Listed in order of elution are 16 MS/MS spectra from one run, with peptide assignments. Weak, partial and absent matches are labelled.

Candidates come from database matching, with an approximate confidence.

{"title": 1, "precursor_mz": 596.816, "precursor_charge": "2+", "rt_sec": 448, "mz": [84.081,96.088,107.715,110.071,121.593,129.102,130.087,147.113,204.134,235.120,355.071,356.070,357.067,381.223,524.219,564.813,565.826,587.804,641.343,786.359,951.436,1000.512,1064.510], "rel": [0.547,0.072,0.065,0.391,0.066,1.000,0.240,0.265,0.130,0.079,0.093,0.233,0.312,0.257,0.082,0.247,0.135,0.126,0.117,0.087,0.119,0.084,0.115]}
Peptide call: KLVEM[+15.9949]DKEGK, high
Annotation: 129.102: y1-H2O | 84.081: Imm-K-NH3 | 147.113: y1 | 564.813: prec-CH4SO^2+ | 130.087: y1-NH3 | 204.134: y2 | 587.804: prec-H2O^2+ | 951.436: y8 | 1064.510: y9

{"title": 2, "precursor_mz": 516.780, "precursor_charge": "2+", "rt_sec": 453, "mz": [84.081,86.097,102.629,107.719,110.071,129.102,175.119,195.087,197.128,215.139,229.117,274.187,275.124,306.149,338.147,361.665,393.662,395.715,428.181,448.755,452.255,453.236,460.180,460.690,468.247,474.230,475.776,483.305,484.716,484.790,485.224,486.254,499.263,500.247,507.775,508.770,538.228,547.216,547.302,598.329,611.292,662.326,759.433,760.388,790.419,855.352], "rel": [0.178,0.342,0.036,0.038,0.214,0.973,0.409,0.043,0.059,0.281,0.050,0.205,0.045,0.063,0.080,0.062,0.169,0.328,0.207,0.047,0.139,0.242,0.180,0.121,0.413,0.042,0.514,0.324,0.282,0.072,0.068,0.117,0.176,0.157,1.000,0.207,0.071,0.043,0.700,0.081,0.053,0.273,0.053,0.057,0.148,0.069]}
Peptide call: no peptide assigned

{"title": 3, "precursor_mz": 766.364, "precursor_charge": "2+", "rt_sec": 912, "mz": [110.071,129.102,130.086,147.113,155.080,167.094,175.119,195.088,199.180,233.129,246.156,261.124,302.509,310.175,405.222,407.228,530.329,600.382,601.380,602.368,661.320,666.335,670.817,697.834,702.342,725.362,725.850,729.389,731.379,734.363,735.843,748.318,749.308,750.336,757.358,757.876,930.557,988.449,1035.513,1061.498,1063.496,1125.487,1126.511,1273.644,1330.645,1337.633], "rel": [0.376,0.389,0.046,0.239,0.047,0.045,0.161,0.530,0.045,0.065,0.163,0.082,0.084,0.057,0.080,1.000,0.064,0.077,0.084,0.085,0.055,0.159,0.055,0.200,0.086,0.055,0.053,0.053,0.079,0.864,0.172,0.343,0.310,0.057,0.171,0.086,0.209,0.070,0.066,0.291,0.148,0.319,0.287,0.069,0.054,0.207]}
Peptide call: HGPIGSGM[+15.9949]KEDPYK, high
Annotation: 407.228: y3 | 734.363: prec-CH4SO^2+ | 195.088: b2 | 129.102: y1-H2O | 110.071: Imm-H | 1125.487: b11 | 1061.498: b11-CH4SO | 147.113: y1 | 1337.633: y12 | 697.834: y13^2+ | 757.358: prec-H2O^2+ | 1063.496: y10-CH4SO | 405.222: b4 | 1273.644: y12-CH4SO | 310.175: y2 | 130.086: y1-NH3 | 167.094: a2

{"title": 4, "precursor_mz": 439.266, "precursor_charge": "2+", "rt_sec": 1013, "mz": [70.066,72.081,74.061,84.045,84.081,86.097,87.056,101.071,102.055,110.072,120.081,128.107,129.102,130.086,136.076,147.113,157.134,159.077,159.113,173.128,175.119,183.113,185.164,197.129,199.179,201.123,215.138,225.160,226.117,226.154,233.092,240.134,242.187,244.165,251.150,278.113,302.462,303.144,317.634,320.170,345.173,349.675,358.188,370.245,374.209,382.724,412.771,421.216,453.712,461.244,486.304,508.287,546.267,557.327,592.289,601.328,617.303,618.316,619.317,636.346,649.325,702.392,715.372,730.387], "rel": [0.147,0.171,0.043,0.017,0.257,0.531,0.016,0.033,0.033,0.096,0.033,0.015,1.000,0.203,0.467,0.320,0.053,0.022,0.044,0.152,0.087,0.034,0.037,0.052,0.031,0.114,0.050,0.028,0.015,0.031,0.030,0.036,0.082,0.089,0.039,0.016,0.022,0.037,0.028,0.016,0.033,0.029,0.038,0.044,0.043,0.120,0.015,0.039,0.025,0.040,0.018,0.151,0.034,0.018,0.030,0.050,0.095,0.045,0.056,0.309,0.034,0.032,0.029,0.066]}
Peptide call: LKQGLYR, very low
Annotation: 86.097: Imm-L/I | 136.076: Imm-Y | 636.346: y5 | 84.081: Imm-K-NH3 | 508.287: y4 | 382.724: y6^2+ | 175.119: y1 | 242.187: b2 | 619.317: y5-NH3 | 370.245: b3 | 374.209: y6-NH3^2+ | 101.071: Imm-Q | 225.160: b2-NH3 | 84.045: Imm-Q-NH3 | 320.170: y2-H2O

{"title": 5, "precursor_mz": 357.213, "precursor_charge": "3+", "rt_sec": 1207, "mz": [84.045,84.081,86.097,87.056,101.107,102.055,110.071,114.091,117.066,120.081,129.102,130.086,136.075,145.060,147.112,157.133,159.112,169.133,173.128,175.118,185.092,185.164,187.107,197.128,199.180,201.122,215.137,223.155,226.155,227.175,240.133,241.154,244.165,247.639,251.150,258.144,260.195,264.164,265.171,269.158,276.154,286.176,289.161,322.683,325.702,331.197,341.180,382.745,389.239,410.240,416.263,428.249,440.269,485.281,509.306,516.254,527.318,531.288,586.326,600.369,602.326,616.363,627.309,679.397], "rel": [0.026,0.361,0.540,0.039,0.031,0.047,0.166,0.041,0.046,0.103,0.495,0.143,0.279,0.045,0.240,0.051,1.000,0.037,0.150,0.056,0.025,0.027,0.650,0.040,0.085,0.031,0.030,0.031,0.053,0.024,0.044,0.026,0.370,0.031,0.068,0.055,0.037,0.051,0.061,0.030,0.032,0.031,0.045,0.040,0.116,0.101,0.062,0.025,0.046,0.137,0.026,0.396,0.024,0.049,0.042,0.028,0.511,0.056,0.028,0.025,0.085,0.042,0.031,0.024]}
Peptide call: KEGIGEVIPK, moderate
Annotation: 86.097: Imm-L/I | 129.102: y1-H2O | 428.249: b4 | 244.165: y2 | 84.081: Imm-K-NH3 | 147.112: y1 | 130.086: y1-NH3 | 410.240: b4-H2O | 258.144: b2 | 226.155: y2-H2O | 102.055: Imm-E | 240.133: b2-H2O | 101.107: a1 | 84.045: Imm-E-H2O

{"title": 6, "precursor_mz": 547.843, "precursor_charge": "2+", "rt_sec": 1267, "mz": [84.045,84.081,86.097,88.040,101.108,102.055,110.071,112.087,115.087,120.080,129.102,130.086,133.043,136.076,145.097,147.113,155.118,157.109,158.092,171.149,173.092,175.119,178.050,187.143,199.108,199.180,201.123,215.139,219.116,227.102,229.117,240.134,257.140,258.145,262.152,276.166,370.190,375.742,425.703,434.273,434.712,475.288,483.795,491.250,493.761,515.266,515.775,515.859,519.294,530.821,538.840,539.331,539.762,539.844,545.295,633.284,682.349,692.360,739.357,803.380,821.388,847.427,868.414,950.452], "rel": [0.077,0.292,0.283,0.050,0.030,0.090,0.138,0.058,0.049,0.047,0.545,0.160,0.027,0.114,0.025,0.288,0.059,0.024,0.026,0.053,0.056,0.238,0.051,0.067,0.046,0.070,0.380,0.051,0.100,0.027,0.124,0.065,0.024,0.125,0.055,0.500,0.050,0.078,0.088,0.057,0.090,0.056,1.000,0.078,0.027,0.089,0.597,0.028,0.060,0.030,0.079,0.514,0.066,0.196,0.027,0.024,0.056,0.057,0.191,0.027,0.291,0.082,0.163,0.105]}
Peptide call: unidentified

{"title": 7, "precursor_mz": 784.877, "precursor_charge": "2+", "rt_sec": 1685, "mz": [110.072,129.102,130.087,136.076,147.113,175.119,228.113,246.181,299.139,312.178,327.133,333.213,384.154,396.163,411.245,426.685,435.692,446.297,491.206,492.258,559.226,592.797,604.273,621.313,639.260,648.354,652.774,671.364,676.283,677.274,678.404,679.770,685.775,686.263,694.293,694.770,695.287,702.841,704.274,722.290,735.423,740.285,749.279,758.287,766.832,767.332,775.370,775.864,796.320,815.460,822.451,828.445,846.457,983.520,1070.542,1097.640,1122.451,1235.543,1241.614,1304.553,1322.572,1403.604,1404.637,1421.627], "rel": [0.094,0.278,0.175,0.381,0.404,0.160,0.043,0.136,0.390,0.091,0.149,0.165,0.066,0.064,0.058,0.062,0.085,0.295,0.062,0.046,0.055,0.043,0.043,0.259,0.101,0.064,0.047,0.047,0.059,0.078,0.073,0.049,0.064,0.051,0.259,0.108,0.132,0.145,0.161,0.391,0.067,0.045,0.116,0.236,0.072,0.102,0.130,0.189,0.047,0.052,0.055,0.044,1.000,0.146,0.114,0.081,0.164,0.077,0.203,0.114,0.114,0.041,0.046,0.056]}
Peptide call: no reliable match
Seems to contain ions of: YYGNSHPTSDLSVK [z=2] - 147.113: y1 | 246.181: y2 | 327.133: b2 | 333.213: y3 | 384.154: b3 | 446.297: y4 | 648.354: y6 | 722.290: b6 | 846.457: y8 | 983.520: y9 | 1070.542: y10 | 1122.451: b10 | 1241.614: y12 | 1322.572: b12 | 1421.627: b13

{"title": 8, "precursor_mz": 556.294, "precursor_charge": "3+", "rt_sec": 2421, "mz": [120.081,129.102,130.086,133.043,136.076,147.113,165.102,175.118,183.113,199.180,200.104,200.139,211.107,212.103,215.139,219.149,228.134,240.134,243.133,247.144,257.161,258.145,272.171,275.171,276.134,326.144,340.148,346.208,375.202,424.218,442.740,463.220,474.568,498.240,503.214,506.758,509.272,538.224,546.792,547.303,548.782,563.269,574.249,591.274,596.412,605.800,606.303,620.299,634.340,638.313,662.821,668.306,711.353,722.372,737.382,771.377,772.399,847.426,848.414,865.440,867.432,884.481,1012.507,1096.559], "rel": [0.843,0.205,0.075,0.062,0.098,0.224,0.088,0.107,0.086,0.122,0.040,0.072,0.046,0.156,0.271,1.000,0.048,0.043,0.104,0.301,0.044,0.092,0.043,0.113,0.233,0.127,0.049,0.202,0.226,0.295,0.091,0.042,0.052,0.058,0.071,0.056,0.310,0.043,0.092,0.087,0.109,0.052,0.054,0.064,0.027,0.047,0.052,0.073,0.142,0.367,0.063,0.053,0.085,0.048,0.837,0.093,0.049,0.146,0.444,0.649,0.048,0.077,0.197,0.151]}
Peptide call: no confident match

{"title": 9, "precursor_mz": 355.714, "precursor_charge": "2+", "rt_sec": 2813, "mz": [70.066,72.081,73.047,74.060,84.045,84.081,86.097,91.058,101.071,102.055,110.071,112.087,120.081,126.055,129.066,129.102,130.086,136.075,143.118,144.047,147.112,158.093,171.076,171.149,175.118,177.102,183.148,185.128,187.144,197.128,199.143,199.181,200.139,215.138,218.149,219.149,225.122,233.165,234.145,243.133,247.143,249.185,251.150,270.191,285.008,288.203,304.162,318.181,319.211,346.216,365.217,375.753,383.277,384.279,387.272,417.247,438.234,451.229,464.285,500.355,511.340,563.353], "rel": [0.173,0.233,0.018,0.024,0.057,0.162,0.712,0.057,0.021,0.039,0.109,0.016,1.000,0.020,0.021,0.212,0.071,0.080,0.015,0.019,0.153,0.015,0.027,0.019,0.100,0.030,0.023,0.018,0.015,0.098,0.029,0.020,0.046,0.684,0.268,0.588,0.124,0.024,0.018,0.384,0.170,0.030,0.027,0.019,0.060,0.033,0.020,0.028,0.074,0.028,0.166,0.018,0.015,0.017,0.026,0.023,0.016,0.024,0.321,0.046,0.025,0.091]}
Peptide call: no confident match

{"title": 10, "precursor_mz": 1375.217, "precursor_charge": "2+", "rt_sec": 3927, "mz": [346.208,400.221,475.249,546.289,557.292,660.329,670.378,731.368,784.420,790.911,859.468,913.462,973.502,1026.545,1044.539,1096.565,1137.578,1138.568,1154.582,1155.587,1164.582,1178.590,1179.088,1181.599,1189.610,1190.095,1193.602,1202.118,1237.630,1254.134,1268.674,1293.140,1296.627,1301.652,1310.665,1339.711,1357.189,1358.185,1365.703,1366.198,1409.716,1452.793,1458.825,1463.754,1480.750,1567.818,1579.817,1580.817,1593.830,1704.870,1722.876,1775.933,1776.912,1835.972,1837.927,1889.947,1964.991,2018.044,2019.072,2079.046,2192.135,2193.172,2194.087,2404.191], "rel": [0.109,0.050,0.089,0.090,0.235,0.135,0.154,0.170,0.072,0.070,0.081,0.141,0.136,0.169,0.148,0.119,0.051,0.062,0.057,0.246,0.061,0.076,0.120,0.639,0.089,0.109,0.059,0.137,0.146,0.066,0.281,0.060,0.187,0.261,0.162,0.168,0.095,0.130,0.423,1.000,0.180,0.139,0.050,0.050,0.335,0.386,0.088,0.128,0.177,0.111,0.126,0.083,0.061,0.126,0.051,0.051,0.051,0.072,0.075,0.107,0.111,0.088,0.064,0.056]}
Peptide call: unassigned
Seems to contain ions of: KLEADINELEIALDHANKANAEAQK [z=2] - 346.208: y3 | 475.249: y4 | 546.289: y5 | 557.292: b5 | 660.329: y6 | 670.378: b6 | 731.368: y7 | 784.420: b7 | 859.468: y8 | 913.462: b8 | 973.502: y9 | 1026.545: b9 | 1044.539: y10 | 1155.587: b10 | 1181.599: y11 | 1268.674: b11 | 1296.627: y12 | 1339.711: b12 | 1409.716: y13 | 1452.793: b13 | 1480.750: y14 | 1567.818: b14 | 1593.830: y15 | 1704.870: b15 | 1722.876: y16 | 1835.972: y17 | 1964.991: y18 | 2018.044: b18 | 2079.046: y19 | 2192.135: y20

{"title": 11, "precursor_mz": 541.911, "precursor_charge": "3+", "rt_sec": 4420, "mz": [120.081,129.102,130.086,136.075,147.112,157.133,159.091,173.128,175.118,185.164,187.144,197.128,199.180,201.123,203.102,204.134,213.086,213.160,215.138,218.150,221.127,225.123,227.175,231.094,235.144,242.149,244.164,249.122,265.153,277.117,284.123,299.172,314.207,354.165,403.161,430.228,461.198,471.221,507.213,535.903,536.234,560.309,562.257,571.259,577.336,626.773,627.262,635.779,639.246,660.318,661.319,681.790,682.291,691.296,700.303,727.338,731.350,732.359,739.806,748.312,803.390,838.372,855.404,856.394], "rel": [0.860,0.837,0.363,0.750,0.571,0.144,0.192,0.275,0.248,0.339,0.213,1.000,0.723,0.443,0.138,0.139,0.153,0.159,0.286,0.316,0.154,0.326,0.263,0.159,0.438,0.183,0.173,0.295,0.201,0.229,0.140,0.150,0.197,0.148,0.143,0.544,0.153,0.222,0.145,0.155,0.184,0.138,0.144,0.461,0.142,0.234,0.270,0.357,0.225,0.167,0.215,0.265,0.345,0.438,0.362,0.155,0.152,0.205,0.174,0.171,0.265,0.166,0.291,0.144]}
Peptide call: unidentified

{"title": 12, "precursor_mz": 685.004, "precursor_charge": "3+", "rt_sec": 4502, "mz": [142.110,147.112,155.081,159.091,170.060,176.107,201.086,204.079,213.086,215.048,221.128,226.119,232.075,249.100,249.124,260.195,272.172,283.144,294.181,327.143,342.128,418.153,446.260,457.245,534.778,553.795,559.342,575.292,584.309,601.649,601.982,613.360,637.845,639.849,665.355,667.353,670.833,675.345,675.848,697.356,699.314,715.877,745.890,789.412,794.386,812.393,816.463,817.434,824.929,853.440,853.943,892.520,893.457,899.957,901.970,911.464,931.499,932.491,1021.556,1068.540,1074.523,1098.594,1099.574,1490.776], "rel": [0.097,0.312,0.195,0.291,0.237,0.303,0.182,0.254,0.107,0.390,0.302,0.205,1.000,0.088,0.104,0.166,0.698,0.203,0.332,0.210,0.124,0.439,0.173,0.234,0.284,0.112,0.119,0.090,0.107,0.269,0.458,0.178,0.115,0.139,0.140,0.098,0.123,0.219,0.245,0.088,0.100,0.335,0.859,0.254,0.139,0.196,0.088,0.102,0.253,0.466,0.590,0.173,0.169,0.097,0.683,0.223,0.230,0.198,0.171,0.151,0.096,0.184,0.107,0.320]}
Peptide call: no reliable match

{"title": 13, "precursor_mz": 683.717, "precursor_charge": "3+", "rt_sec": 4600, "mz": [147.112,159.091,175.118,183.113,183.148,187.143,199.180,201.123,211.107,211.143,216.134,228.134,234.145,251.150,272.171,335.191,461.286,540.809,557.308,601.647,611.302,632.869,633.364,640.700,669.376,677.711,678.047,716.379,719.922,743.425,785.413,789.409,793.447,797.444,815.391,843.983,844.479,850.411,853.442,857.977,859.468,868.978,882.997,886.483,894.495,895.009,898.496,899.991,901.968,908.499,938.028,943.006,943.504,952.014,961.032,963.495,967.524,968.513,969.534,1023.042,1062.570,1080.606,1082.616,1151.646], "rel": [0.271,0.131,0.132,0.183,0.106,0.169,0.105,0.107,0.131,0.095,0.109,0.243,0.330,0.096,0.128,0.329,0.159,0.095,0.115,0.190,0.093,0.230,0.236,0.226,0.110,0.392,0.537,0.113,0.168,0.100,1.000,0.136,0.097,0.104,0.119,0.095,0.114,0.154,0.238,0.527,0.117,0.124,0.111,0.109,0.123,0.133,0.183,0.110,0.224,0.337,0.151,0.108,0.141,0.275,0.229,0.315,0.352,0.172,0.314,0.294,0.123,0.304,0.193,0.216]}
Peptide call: unidentified

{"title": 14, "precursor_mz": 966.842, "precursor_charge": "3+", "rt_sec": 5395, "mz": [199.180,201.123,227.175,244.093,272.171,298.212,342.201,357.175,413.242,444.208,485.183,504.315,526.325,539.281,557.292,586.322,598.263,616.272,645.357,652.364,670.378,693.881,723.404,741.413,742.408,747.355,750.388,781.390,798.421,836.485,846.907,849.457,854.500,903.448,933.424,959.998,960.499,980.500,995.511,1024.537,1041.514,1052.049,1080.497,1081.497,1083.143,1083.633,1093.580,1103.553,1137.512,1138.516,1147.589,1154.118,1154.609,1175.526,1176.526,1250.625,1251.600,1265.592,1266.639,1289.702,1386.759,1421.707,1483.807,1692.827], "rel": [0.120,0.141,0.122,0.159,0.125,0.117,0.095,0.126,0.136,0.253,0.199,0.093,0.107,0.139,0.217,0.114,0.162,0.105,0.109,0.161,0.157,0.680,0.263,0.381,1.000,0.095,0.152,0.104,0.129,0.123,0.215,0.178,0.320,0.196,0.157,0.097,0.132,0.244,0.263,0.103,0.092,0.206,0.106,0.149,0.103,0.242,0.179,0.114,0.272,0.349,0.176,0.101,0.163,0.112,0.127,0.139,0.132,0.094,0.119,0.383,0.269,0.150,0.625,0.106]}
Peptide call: not identified

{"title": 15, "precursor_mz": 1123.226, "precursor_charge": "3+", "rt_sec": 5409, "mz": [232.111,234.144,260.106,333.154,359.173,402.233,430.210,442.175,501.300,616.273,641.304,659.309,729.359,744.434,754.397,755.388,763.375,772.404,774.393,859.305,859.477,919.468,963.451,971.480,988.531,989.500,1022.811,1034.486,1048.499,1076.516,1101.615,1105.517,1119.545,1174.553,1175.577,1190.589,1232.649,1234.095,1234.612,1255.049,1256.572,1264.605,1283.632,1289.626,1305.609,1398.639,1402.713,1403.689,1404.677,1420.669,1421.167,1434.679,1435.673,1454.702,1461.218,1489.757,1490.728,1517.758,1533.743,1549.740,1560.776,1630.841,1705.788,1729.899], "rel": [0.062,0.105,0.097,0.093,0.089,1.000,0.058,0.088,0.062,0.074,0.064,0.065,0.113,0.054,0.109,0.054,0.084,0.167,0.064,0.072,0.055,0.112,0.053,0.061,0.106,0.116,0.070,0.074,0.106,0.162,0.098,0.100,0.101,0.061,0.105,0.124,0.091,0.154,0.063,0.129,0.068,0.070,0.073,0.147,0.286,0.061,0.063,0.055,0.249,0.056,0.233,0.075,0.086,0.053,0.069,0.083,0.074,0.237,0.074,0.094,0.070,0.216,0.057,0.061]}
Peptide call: unknown

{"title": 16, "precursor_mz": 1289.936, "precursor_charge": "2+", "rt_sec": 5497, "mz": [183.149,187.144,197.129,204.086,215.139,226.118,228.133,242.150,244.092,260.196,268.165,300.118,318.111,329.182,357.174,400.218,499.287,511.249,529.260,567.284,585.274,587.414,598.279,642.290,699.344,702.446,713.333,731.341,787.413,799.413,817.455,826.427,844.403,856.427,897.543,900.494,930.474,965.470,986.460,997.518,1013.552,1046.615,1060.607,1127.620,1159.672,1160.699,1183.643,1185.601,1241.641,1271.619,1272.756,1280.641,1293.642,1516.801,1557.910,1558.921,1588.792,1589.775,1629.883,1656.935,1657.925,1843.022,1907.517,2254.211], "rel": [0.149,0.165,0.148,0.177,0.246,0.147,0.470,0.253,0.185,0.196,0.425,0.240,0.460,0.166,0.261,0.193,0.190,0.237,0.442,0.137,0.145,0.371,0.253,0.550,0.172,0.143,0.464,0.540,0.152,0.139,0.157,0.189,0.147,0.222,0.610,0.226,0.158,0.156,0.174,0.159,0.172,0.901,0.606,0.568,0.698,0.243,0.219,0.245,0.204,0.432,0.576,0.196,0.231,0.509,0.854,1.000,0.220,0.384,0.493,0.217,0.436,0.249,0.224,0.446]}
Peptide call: unidentified

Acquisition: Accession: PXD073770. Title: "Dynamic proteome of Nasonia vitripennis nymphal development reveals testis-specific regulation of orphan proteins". Sample species: Nasonia vitripennis. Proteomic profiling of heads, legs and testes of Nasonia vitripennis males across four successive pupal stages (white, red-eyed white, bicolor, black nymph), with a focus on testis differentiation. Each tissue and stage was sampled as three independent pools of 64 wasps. The proteins underwent trypsin digestion. Spectra from Q Exactive HF.